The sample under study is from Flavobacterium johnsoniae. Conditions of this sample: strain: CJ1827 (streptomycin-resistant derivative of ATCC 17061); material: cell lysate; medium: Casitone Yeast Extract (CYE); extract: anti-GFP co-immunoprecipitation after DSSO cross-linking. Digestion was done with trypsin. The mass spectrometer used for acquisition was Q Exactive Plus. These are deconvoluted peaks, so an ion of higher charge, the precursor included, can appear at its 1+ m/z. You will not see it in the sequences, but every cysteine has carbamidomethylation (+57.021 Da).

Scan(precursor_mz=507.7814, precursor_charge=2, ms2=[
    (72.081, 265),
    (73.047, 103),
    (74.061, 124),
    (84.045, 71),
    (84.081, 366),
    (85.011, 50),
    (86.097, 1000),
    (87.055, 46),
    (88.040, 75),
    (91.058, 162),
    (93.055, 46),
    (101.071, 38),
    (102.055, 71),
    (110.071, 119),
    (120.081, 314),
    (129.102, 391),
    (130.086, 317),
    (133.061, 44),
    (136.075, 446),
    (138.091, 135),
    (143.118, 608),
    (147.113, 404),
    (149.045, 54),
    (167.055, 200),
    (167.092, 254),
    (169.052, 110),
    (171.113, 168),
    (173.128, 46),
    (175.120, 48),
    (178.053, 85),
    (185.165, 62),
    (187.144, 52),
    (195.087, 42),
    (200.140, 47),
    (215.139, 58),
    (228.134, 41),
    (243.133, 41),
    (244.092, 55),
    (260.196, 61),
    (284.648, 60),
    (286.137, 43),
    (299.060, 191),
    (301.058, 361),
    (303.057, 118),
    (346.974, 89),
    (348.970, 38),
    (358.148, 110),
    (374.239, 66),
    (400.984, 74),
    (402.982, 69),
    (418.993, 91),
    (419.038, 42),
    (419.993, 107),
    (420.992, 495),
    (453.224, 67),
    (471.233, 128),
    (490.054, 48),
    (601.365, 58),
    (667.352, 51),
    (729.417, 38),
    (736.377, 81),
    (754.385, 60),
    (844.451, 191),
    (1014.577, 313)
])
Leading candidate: GLDQNLNLK [99%]
Modified residues: none
Elemental formula: C43H75N13O15
Theoretical neutral mass: 1013.5506 Da
Precursor mass error: -2.3 ppm
Intensity explained: 41%
Protein match: RND efflux system, outer membrane lipoprotein, NodT family (Fjoh_4130, A5FCD2)
Order taken from the database: G1-L2, N5-L6
Peak assignments:
| m/z | ion |
|---|---|
| 84.045 | imm Q-NH3 |
| 84.081 | imm K-NH3 |
| 86.097 | imm L/I |
| 87.055 | imm N |
| 88.040 | imm D |
| 101.071 | imm Q |
| 129.102 | y1-H2O |
| 130.086 | y1-NH3 |
| 143.118 | a2 |
| 147.113 | y1 |
| 171.113 | b2 |
| 260.196 | y2 |
| 286.137 | b3 |
| 374.239 | y3 |
| 601.365 | y5 |
| 729.417 | y6 |
| 844.451 | y7 |